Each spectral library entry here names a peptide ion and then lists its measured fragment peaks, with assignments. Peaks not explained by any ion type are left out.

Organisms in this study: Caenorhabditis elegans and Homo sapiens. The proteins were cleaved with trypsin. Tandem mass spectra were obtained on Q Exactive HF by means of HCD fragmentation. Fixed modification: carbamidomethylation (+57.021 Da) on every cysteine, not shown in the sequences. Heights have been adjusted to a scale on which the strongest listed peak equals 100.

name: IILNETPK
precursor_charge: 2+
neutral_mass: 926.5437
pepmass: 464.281
MZ: [70.066, 74.061, 84.045, 84.081, 86.097, 102.055, 129.102, 130.086, 147.113, 199.181, 200.139, 226.154, 227.176, 228.134, 244.092, 244.166, 327.131, 345.140, 345.213, 357.176, 458.222, 474.260, 588.300, 683.369, 701.385, 814.463]
i: [6, 2, 2, 7, 100, 3, 7, 4, 8, 49, 2, 5, 13, 5, 2, 31, 2, 2, 6, 3, 2, 2, 6, 3, 23, 5]
ann: ["imm. P", "imm. T", "imm. E-H2O", "imm. K-NH3", "imm. L/I", "imm. E", "y1-H2O", "y1-NH3", "y1", "a2", "internal-LN-CO", "y2-H2O", "b2", "internal-LN", "internal-NE", "y2", "internal-NET-H2O", "internal-NET", "y3", "internal-LNE", "internal-LNET", "y4", "y5", "y6-H2O", "y6", "y7"]
Match confidence: 0.99

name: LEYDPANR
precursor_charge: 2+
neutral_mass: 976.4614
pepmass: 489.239
MZ: [70.066, 84.045, 86.097, 102.056, 136.076, 175.119, 215.139, 229.130, 243.134, 272.136, 283.139, 289.161, 440.225, 457.252, 572.278, 735.345, 864.382]
i: [5, 3, 99, 9, 14, 10, 52, 10, 22, 3, 2, 3, 9, 100, 5, 15, 5]
ann: ["imm. P", "imm. E-H2O", "imm. L/I", "imm. E", "imm. Y", "y1", "a2", "y4 2+", "b2", "y2-NH3", "internal-PAN", "y2", "y4-NH3", "y4", "y5", "y6", "y7"]
Match confidence: 0.99

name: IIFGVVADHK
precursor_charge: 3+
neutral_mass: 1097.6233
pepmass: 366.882
MZ: [84.081, 86.097, 110.072, 120.081, 129.102, 130.087, 147.113, 177.102, 199.181, 205.097, 227.175, 233.165, 253.093, 256.166, 261.159, 266.161, 284.172, 304.165, 318.181, 399.196, 417.249, 423.200, 452.226, 470.236, 551.296, 569.306, 725.396]
i: [9, 100, 13, 44, 15, 5, 8, 4, 25, 12, 7, 9, 4, 5, 3, 8, 20, 6, 5, 4, 3, 3, 4, 11, 4, 11, 8]
ann: ["imm. K-NH3", "imm. L/I", "imm. H", "imm. F", "y1-H2O", "y1-NH3", "y1", "internal-FG-CO", "a2", "internal-FG", "b2", "internal-IF-CO", "internal-DH", "internal-GVV", "internal-IF", "y2-H2O", "y2", "internal-FGV", "internal-IFG", "y3", "internal-IFGV", "internal-VADH", "y4-H2O", "y4", "y5-H2O", "y5", "y7"]
Match confidence: 0.99

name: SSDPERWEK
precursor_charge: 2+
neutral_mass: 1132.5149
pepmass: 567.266
MZ: [84.045, 84.081, 102.055, 129.103, 130.087, 147.077, 147.113, 157.061, 175.071, 258.144, 272.088, 290.099, 413.713, 422.719, 618.335, 698.330, 747.380, 844.432]
i: [10, 36, 20, 48, 36, 31, 51, 31, 26, 14, 24, 8, 9, 100, 8, 14, 9, 53]
ann: ["imm. E-H2O", "imm. K-NH3", "imm. E", "y1-H2O", "y1-NH3", "a2", "y1", "b2-H2O", "b2", "y2-H2O", "b3-H2O", "b3", "y6-H2O 2+", "y6 2+", "y4", "internal-PERWE", "y5", "y6"]
Match confidence: 0.99